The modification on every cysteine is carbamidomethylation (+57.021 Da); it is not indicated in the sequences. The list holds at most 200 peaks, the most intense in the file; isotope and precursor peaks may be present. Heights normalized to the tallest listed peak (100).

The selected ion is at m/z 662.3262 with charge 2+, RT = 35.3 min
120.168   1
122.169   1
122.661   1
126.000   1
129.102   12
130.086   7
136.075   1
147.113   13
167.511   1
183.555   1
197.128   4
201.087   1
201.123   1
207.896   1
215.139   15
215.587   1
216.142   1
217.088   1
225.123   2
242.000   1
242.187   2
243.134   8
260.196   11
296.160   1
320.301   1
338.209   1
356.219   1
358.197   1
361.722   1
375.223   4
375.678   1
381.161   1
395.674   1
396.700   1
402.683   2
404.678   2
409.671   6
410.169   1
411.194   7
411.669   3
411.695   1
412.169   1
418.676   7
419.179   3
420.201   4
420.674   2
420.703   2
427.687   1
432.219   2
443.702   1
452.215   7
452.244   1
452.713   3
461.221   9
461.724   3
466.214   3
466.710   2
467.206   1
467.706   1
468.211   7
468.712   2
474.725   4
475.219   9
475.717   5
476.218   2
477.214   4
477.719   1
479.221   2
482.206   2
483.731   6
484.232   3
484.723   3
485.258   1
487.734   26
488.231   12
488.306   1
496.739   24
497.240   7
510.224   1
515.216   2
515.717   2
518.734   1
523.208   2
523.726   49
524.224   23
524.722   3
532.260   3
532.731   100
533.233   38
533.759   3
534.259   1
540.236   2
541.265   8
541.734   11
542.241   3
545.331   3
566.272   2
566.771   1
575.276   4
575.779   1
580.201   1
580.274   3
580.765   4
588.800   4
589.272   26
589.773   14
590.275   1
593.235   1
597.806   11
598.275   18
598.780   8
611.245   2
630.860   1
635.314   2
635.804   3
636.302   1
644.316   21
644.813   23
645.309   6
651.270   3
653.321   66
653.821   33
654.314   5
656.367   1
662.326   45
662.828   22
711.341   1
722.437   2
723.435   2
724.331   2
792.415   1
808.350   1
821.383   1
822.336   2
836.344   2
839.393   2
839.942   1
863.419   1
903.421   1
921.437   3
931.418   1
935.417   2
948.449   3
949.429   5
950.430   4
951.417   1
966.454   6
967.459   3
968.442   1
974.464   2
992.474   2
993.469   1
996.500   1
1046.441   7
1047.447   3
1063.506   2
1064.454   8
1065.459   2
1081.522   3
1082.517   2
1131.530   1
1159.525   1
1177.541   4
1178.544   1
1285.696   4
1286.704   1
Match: ELLEQQGIDIK, carrying a calcium ion in place of two protons (+37.947 Da) at an undetermined site - 0.90
Protein match: Kinesin-like protein KIF1C (KIF1C, O43896) | Protein's organism: Homo sapiens | Precursor neutral mass: 1322.638 Da
Annotation: 129.102 y1-H2O, 130.086 y1-NH3, 147.113 y1, 215.139 a2, 216.142 a2 M+1, 225.123 b2-H2O, 242.187 y2-H2O, 243.134 b2, 260.196 y2, 338.209 b3-H2O, 356.219 b3, 358.197 y3-NH3, 375.223 y3, 484.723 y8(2+), 488.306 y4, 523.208 b4, 532.260 y9-H2O(2+), 541.265 y9(2+), 545.331 y5, 588.800 y10-H2O(2+), 597.806 y10(2+), 651.270 b5, 653.321 p-H2O(2+), 653.821 p-H2O(2+) M+1, 656.367 y6-NH3, 662.326 p(2+), 662.828 p(2+) M+1, 808.350 a7, 836.344 b7, 921.437 a8, 931.418 b8-H2O, 949.429 b8, 950.430 b8 M+1, 951.417 y8-NH3, 968.442 y8, 1046.441 b9-H2O, 1047.447 b9-H2O M+1, 1063.506 y9-H2O, 1064.454 b9, 1065.459 b9 M+1, 1081.522 y9, 1082.517 y9 M+1, 1159.525 b10-H2O, 1177.541 b10, 1178.544 b10 M+1

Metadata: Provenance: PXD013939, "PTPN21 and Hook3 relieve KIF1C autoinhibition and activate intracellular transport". The sample was sourced from Homo sapiens. Sample conditions: material: purified recombinant KIF1C-GFP with PTPN21 FERM domain; treatment: PTPN21 FERM domain; salt: 150 mM NaCl. Proteolysis was carried out with trypsin. Data were collected on Orbitrap Fusion.